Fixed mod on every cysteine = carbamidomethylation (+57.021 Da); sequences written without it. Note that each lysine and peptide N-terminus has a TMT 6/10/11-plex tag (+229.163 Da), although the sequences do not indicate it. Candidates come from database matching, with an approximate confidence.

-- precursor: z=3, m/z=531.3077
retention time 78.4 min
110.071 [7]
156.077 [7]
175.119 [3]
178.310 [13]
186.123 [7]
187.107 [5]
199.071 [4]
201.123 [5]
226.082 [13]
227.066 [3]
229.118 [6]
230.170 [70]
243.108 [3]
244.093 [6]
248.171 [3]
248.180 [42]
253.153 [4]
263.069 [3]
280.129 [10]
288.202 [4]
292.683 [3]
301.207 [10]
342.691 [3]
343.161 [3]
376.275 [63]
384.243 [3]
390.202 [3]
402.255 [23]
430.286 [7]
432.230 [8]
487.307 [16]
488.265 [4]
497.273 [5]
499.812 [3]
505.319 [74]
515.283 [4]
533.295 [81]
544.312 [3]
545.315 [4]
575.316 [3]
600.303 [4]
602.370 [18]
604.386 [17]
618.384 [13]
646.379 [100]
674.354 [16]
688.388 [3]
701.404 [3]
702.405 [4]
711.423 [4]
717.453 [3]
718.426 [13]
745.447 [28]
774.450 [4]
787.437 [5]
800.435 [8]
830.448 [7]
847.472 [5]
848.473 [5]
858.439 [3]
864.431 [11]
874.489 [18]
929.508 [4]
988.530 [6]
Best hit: ATMLVENVEK 99%
Mods: only the fixed ones; Molecular formula: C64[13C]8H124N14[15N]2O21S; Calculated monoisotopic mass: 1590.9057 Da; Error: -2.8 ppm; Backbone bonds with an ion: 9 of 9; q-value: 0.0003; Source protein: Long-chain-fatty-acid--CoA ligase 5 (Acsl5, Q8JZR0); Position in protein: 191-200; Species: Mus musculus; Observed mass: 1590.901 Da
Assigned peaks:
internal-VE-CO: 201.123
internal-EN-H2O: 226.082
internal-VE: 229.118
whole tag: 230.170
internal-EN: 244.093
b1+: 301.207
internal-VEN: 343.161
y1+: 376.275
b2-H2O+: 384.243
b2+: 402.255
y2-H2O+: 487.307
y2+: 505.319
b3-H2O+: 515.283
b3+: 533.295
y3+: 604.386
a4+: 618.384
b4+: 646.379
y4-NH3+: 701.404
a5+: 717.453
y4+: 718.426
b5+: 745.447
y5-NH3+: 830.448
y5+: 847.472
y5+ isotope: 848.473
b6+: 874.489
y6-NH3+: 929.508
b7+: 988.530

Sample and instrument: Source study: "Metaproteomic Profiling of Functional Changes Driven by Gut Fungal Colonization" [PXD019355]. Sampled organism(s): Mus musculus. Conditions of this sample: material: jejunal tissue. The enzyme used for digestion was trypsin. Instrument and fragmentation method: Orbitrap Fusion Lumos, HCD.